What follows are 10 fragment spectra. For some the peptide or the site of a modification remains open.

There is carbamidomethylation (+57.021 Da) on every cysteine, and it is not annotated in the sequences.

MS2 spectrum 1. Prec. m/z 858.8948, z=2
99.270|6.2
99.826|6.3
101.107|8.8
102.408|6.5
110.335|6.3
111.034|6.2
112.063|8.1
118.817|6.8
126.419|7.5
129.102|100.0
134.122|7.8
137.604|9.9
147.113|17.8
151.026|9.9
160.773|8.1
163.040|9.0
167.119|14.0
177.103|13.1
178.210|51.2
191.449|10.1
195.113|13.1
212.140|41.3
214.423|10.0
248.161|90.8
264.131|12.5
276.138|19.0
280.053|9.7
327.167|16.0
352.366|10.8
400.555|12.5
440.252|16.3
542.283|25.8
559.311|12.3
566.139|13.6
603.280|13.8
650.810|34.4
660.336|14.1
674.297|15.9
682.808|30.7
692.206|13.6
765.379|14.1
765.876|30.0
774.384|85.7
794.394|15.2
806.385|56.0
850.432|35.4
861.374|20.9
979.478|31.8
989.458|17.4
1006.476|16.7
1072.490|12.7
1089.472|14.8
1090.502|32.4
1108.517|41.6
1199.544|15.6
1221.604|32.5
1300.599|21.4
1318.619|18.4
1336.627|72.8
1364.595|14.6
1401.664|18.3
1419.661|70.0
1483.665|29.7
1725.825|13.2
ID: unidentified

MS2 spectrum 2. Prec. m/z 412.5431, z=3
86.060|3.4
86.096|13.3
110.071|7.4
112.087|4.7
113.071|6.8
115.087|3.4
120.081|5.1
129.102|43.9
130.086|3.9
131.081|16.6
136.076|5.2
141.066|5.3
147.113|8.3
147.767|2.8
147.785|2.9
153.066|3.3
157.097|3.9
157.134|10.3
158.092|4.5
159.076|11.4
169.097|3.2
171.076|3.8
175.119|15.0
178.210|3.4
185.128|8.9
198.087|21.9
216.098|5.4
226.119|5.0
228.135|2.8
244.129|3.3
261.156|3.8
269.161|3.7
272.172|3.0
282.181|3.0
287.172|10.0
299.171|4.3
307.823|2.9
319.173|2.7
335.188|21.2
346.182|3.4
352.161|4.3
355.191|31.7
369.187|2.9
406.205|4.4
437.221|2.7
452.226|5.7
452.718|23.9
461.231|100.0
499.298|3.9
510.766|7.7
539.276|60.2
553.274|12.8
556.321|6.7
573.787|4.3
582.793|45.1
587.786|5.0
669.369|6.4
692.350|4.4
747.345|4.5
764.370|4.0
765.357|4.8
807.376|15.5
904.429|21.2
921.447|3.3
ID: ASKET[Phospho]PPALNK
Reliability: 0.99
Modified residues: phosphorylation on T5
Formula: C50H87N14O20P
Calculated monoisotopic mass: 1234.5959 Da
Precursor mass error: +9.4 ppm
Bonds covered: 5 of 10
Explained peaks: y1 = 147.11, y2 = 261.16, y2^2 = 131.08, y9^2 = 539.28, y10^2 = 582.79, b2 = 159.08, b3 = 287.17, y1-18 = 129.10, y1-17 = 130.09, y2-17 = 244.13, y10-18^2 = 573.79, b2-18 = 141.07, b3-18 = 269.16, PAL internal = 282.18, ALN internal = 299.17, L/I immonium = 86.10

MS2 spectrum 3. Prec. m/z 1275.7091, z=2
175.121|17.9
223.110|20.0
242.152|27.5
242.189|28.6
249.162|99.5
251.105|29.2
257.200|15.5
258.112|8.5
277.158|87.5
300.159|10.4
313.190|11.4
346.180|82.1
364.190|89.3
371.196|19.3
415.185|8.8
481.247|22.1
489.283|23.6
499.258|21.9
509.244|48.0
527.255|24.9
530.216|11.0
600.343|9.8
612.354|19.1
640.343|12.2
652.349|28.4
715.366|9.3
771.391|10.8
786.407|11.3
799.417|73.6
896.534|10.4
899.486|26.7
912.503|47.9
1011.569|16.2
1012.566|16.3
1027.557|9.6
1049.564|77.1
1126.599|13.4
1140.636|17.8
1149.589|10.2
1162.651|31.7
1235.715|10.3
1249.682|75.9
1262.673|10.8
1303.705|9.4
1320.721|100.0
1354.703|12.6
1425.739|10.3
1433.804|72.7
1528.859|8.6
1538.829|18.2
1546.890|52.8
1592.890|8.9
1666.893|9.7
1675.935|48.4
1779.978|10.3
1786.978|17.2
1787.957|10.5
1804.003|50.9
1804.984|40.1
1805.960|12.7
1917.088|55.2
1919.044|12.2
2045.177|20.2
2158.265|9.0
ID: not identified

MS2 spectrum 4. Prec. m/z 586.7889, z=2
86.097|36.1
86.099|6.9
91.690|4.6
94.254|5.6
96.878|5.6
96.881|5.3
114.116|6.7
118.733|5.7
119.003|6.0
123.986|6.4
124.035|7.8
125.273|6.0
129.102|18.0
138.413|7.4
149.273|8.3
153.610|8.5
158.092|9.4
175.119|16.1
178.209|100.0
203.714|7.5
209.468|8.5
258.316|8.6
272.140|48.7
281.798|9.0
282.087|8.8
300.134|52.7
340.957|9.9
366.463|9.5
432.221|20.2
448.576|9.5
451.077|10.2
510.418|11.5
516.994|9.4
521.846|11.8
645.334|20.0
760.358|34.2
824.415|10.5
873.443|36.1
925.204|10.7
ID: not identified

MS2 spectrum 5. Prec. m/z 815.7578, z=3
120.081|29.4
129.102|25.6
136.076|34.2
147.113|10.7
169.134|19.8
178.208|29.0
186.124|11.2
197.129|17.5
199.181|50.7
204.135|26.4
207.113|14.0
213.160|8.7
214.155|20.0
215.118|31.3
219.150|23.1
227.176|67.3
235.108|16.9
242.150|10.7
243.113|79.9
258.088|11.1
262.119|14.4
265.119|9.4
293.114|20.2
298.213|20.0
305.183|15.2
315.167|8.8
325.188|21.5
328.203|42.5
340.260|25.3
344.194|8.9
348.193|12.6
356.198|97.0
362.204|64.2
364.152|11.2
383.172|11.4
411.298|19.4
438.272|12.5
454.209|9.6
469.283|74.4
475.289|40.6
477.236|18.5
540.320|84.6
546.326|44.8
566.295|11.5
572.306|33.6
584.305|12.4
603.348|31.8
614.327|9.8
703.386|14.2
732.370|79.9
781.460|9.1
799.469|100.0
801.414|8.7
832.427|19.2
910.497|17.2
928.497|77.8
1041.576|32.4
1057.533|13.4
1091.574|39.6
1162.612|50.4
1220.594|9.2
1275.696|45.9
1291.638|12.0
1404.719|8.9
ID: unknown

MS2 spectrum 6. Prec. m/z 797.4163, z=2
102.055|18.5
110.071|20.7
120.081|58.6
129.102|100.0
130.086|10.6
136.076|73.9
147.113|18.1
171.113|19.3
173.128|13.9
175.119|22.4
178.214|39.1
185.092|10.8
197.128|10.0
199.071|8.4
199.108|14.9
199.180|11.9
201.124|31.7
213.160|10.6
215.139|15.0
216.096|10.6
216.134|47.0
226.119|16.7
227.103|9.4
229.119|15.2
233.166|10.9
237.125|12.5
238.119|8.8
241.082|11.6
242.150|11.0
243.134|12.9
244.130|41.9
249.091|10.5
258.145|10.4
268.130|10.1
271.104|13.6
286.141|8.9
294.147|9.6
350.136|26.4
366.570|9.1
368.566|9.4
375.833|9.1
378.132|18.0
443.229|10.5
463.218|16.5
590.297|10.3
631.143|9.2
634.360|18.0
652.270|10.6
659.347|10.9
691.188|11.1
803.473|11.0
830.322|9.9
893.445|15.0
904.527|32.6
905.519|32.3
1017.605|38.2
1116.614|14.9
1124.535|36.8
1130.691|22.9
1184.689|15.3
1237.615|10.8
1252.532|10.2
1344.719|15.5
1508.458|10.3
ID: none found

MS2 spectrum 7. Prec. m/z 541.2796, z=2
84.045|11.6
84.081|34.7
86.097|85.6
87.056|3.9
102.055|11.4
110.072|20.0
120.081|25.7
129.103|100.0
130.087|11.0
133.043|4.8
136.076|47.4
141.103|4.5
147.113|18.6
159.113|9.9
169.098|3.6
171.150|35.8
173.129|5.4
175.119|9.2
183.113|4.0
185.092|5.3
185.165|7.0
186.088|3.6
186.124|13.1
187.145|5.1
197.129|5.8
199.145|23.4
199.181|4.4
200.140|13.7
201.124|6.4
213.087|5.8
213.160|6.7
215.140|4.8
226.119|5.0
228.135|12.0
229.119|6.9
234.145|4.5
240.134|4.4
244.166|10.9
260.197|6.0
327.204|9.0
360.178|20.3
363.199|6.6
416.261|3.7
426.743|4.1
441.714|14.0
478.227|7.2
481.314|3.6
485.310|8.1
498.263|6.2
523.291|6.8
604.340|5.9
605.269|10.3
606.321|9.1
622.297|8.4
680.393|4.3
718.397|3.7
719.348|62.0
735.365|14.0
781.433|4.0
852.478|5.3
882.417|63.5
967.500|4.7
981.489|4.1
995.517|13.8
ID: not identified

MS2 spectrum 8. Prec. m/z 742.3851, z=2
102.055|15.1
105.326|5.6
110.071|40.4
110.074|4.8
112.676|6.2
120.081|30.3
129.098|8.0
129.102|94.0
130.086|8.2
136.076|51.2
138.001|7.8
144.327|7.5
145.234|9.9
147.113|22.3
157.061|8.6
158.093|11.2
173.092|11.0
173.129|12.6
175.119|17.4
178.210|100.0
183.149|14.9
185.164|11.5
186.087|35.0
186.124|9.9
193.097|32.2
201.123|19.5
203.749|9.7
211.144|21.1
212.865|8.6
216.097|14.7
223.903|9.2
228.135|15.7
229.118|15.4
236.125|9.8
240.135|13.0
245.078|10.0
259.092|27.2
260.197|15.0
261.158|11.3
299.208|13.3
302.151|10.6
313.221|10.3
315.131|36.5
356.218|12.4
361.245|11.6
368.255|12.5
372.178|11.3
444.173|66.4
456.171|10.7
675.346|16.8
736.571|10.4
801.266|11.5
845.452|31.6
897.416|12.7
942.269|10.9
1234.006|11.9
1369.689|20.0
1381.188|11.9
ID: no peptide assigned

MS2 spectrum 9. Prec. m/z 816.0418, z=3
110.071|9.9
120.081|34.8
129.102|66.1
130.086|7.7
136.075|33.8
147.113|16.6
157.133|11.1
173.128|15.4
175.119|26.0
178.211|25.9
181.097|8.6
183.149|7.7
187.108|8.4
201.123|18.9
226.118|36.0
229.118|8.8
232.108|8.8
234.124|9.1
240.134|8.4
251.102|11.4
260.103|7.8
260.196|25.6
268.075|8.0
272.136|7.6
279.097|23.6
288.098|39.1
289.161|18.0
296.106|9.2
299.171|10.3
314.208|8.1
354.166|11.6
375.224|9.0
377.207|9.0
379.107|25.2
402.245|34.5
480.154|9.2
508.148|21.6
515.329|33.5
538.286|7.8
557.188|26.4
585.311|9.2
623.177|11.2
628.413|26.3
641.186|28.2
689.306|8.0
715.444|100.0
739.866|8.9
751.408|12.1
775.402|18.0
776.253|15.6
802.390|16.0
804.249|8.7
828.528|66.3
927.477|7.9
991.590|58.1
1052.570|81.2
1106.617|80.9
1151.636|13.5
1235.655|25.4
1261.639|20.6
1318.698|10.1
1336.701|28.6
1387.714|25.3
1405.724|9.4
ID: unidentified

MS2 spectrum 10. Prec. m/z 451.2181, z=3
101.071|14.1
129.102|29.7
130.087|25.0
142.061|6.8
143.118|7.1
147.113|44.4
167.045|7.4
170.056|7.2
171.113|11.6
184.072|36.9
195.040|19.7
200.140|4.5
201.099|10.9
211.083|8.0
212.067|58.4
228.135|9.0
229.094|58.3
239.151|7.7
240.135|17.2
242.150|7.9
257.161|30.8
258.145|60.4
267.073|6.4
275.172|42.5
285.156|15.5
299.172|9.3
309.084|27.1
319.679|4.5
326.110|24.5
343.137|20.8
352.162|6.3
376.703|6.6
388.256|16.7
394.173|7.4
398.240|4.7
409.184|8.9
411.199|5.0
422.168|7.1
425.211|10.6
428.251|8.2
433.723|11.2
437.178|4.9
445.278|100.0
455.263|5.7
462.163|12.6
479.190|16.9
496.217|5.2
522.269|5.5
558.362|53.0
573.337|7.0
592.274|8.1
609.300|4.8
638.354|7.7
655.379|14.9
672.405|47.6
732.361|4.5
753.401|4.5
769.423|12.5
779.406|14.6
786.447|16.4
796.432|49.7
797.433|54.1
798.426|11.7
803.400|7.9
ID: [Acetyl]-NIT[Phospho]NNGINIQK at M+1
Reliability: 0.50
Other possibilities: [Acetyl]-NIT[Phospho]NN[Deamidated]GINIQK [0.25]; [Acetyl]-N[Deamidated]IT[Phospho]NNGINIQK [0.10]; [Acetyl]-NIT[Phospho]N[Deamidated]NGINIQK [0.05]
Explained peaks (first sequence): y1 = 147.11, y2 = 275.17, y3 = 388.26, y6 = 672.41, y7 = 786.45, y1-18 = 129.10, y1-17 = 130.09, y2-18 = 257.16, y2-17 = 258.15, y6-17 = 655.38, y7-17 = 769.42, a2 = 242.15, NGI internal = 285.16, GINI internal = 398.24, Q immonium = 101.07

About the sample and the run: The biological source of the sample is Borreliella burgdorferi. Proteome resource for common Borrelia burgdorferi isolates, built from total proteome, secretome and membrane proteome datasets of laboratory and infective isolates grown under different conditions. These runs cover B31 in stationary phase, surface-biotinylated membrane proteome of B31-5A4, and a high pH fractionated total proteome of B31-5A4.